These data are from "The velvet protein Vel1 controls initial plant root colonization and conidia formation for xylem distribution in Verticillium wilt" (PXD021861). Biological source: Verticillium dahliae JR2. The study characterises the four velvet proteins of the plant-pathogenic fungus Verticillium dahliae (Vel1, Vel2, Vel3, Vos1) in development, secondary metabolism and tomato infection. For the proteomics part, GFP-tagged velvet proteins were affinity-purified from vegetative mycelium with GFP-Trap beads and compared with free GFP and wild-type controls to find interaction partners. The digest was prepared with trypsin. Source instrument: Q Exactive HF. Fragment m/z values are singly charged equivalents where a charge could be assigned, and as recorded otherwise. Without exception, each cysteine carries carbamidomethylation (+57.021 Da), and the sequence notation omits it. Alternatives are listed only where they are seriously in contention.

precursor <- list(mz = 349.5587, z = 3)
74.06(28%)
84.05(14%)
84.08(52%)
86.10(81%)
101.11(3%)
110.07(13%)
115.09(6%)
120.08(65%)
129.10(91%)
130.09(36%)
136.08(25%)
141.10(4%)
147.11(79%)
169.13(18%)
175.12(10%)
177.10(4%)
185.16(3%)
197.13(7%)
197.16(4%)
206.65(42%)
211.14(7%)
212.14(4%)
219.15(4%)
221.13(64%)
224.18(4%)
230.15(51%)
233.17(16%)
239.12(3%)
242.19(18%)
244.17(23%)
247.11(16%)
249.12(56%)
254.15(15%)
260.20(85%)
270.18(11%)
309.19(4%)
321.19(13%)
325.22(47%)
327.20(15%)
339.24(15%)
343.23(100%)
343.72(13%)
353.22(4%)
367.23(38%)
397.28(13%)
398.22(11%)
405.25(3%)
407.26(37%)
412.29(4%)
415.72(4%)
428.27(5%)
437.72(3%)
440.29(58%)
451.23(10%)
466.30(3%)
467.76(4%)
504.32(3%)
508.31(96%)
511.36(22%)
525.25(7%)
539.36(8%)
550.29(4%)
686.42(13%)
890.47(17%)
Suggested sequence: TKIPVTFLK (confidence 0.99)
Modifications: none
Formula: C51H87N11O12
Calculated mass: 1045.6536 Da
Bond coverage: 7 of 8
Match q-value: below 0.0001
Order not fixed by the main ion series: T1-K2
Assignments: b3 (343.23) | y4 (508.31) | y1-H2O (129.10) | y2 (260.20) | imm L/I (86.10) | y1 (147.11) | imm F (120.08) | int. TF-CO (221.13) | b4 (440.29) | int. TF (249.12) | imm K-NH3 (84.08) | b2 (230.15) | b3-H2O (325.22) | y3 (407.26) | y1-NH3 (130.09) | y1²⁺ (74.06) | a5 (511.36) | int. PV-CO (169.13) | y2-H2O (242.19) | int. KIP (339.24) | y6-H2O²⁺ (343.72) | y6-H2O (686.42) | b5²⁺ (270.18) | b5 (539.36) | int. PV (197.13) | int. IP (211.14) | b2-H2O (212.14) | a4 (412.29) | imm K (101.11)